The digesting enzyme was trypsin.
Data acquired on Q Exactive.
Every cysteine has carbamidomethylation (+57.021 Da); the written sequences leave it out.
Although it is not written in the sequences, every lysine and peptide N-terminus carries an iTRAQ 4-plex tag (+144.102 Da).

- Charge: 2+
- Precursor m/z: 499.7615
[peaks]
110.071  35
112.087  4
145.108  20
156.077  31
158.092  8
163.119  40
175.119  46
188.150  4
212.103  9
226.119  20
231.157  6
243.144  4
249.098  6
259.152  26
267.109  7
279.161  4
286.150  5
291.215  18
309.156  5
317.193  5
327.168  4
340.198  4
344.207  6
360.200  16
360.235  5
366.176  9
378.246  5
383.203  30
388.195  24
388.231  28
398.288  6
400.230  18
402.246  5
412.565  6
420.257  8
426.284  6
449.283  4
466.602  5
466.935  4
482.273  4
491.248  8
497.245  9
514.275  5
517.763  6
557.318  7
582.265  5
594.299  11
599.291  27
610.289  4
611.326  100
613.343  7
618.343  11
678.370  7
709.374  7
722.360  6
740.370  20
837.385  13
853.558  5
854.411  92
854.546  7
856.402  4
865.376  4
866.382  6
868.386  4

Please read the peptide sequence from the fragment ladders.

The precursor m/z of 499.7615 at charge 2+ translates to a neutral mass of 997.508 Da.

Starting from water plus a proton (19.018), the y series reads from the C-terminus:
y1 175.119: +156.101 = R
y3 400.230: +225.111 = maybe P + Q; order not shown
y4 514.275: +114.045 = N
y5 611.326: +97.051 = P
y6 740.370: +129.044 = E
Taking the last y ion from MH+ leaves 258.15 = N with the terminal +144.10

Here is the b series, read from the N-terminus and starting from a proton (1.007):
b1 259.152: +258.145 = N with the terminal +144.10
b2 388.195: +129.043 = E
b4 599.291: +211.096 = maybe N + P; order not shown
Whole peptide (MH+, less water) minus the last b ion: 381.21 = a stretch that the mass alone does not identify

From these steps alone: NEPN<gap 225.111>R.

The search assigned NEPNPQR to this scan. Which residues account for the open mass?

- PQ: calculated 225.111, observed 225.111
The peptide's calculated mass is 997.506 Da.

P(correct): 0.99
Peak assignments: 611.326 [y5]; 175.119 [y1]; 383.203 [y3-NH3]; 599.291 [b4]; 259.152 [b1]; 388.195 [b2]; 226.119 [PQ internal]; 740.370 [y6]; 145.108 [whole tag]; 400.230 [y3]; 360.200 [a2]; 594.299 [y5-NH3]; 212.103 [PN internal]; 497.245 [y4-NH3]; 491.248 [parent-NH3^2]; 158.092 [y1-NH3]; 231.157 [a1]; 722.360 [y6-H2O]; 309.156 [PNP internal]; 514.275 [y4]; 582.265 [b4-NH3]; 286.150 [y2-NH3]; 112.087 [imm(R-NH3)]